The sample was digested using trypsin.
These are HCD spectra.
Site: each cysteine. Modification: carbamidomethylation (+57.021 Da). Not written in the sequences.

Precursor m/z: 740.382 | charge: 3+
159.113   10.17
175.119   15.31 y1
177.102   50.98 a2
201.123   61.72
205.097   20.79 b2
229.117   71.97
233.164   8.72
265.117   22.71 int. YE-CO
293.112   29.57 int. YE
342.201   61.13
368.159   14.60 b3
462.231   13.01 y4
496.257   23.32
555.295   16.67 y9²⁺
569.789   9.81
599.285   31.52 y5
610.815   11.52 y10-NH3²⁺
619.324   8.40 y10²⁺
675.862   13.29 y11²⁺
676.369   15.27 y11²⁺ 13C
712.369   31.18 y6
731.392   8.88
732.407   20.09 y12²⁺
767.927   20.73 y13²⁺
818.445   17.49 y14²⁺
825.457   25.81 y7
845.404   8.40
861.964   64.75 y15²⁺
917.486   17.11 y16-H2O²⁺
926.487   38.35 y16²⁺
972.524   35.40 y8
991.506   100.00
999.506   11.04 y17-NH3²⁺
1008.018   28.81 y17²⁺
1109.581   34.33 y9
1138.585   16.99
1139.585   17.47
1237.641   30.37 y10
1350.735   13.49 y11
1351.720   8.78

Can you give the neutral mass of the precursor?
From (m/z − 1.00728) × 3 we get 2218.124 Da.

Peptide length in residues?
19 residues in total.

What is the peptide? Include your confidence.
GFYESTALIQHFIIHTGER (99%)